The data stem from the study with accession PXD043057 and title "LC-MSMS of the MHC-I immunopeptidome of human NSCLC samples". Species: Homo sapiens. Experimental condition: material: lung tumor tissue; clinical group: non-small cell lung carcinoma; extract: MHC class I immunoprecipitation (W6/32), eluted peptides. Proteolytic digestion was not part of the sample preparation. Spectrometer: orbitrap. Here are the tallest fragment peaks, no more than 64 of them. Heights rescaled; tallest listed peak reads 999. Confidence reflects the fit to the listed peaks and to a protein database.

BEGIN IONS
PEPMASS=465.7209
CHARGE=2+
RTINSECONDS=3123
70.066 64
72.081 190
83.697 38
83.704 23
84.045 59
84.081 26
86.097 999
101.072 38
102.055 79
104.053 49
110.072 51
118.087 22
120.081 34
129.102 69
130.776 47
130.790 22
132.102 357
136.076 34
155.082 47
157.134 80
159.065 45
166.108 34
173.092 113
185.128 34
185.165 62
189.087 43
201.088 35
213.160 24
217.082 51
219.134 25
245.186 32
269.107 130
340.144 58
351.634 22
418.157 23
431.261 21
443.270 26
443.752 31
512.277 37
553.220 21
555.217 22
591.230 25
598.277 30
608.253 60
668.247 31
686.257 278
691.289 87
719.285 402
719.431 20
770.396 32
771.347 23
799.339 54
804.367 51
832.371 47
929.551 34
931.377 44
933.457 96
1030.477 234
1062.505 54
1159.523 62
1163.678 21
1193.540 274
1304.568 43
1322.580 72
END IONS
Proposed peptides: {"MHAGSSDLL": "very high, 99%"}
PTMs: none
Chemical formula: C38H63N11O14S
Theoretical neutral mass: 929.4277 Da
Error: -0.5 ppm
Bond coverage: 4 of 8
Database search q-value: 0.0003
Protein: Golgi-specific brefeldin A-resistance guanine nucleotide exchange factor 1 (GBF1, Q92538)
Location: 1656-1664
Organism: Homo sapiens
Measured neutral mass: 929.427 Da
Residues the ladder does not order: M1-H2, G4-D7
Fragment ions:
86.097,immonium L/I
132.102,y1
686.257,b7
269.107,b2
340.144,b3
799.339,b8
110.072,immonium H
104.053,immonium M
245.186,y2
668.247,b7-H2O
771.347,a8
553.220,b6-H2O
Likely co-fragmented peptide: AEMEERFYRY, 3+, precursor 465.21. Ions: b2 201.088, y6 933.457, y7 1062.505, y8 1193.540, y9 1322.580